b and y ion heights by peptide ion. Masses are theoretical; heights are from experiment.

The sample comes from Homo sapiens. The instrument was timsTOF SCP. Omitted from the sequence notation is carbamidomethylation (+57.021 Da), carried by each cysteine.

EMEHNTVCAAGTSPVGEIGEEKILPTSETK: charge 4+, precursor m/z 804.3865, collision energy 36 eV
421.179	58	b7++
501.194	42	b8++
527.192	50	b4+
536.713	51	b9++
565.283	72	y5+
572.232	82	b10++
573.324	71	y10++
600.742	62	b11++
641.235	38	b5+
662.336	90	y6+
666.356	47	y12++
722.898	39	y13++
742.282	61	b6+
775.420	86	y7+
787.420	93	y14++
815.930	72	y15++
841.351	18	b7+
888.504	90	y8+
913.991	100	y17++
1001.382	20	b8+
1072.419	32	b9+
1274.684	10	y11+

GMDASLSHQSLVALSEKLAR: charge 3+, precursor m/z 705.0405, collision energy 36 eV
304.096	32	b3+
352.208	28	y6++
359.240	39	y3+
408.751	35	y7++
444.269	100	y8++
462.165	25	b5+
487.335	38	y4+
493.803	29	y9++
507.719	37	b10++
550.345	17	y10++
575.249	27	b6+
616.378	16	y5+
662.281	50	b7+
703.410	55	y6+
705.856	51	b14++
726.420	29	y13++
769.936	54	y14++
816.494	40	y7+
826.478	28	y15++
869.994	42	y16++
887.531	27	y8+
905.513	5	y17++
963.026	25	y18++
986.599	30	y9+
1014.431	6	b10+
1127.515	50	b11+

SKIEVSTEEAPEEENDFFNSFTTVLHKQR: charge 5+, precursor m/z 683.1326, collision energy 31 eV
303.178	25	y2+
373.208	89	b7++
431.272	45	y3+
437.729	100	b8++
458.261	44	b4+
491.793	94	y8++
557.329	44	b5+
565.327	88	y9++
568.331	67	y4+
608.844	67	y10++
644.361	38	b6+
665.865	47	y11++
681.415	46	y5+
739.399	59	y12++
745.409	32	b7+
780.484	52	y6+
812.933	50	y13++
874.452	26	b8+
881.532	47	y7+
927.468	76	y15++
982.579	29	y8+
991.990	53	y16++
1003.494	48	b9+
1429.669	33	b13+

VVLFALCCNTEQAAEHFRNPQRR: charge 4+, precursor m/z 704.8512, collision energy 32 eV
312.228	64	b3+
331.220	44	y2+
459.297	100	b4+
487.276	55	y7++
530.334	29	b5+
555.805	59	y8++
556.331	17	y4+
643.418	33	b6+
691.363	8	y11++
755.393	21	y12++
803.448	23	b7+
819.914	17	y13++
826.475	70	y6+
870.438	17	y14++
927.459	44	y15++

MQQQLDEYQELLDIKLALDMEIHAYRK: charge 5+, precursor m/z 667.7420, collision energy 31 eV
260.106	51	b2+
303.214	13	y2+
337.690	50	y5++
388.165	40	b3+
394.232	51	y6++
458.754	26	y7++
466.277	44	y3+
516.224	40	b4+
524.274	53	y8++
537.314	29	y4+
581.787	51	y9++
629.308	37	b5+
638.329	30	y10++
673.848	34	y11++
674.373	24	y5+
730.390	21	y12++
744.334	34	b6+
787.457	6	y6+
850.979	100	y14++
873.377	32	b7+
908.493	21	y15++
965.035	11	y16++
1162.567	36	y9+

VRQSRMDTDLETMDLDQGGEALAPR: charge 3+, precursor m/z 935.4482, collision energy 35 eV
343.209	63	y3+
437.222	83	b7++
456.293	40	y4+
527.330	59	y5+
545.259	64	b9++
737.354	100	y14++
839.880	56	b14++
896.422	43	b15++
898.474	50	y9+
953.935	56	b16++
1013.501	38	y10+

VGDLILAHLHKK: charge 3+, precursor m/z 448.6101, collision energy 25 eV
272.124	10	b3+
275.208	66	y2+
385.208	47	b4+
412.267	59	y3+
423.769	42	y7++
480.311	100	y8++
525.351	11	y4+
594.367	46	y10++
622.877	66	y11++
662.410	50	y5+
733.447	30	y6+
846.531	68	y7+
959.615	58	y8+

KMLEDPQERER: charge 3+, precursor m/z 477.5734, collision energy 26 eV
373.227	56	b3+
407.712	100	y6++
460.263	15	y3+
486.229	26	b8++
529.747	37	y8++
586.289	11	y9++
589.305	41	y4+
617.296	16	b5+
651.809	29	y10++
717.364	21	y5+
929.444	15	y7+

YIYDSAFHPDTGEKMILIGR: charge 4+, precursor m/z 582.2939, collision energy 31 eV
277.155	100	b2+
345.224	48	y3+
415.768	73	y7++
440.218	26	b3+
458.309	44	y4+
499.224	31	b8++
559.324	78	y10++
571.393	79	y5+
642.277	60	b5+
665.363	77	y12++
702.433	93	y6+
733.893	69	y13++
830.528	85	y7+
842.946	51	y15++
1117.640	38	y10+

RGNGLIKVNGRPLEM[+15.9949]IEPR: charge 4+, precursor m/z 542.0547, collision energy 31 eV
272.172	85	y2+
328.173	79	b3+
385.194	56	b4+
401.214	30	y3+
419.767	55	b8++
476.788	44	b9++
498.278	100	b5+
500.760	31	y8++
514.298	19	y4+
583.349	39	b11++
607.322	56	y10++
611.362	57	b6+
661.334	26	y5+
664.343	32	y11++
713.877	79	y12++
739.457	20	b7+
752.939	30	b14++
777.925	30	y13++
790.376	16	y6+
826.457	22	b15++
834.467	28	y14++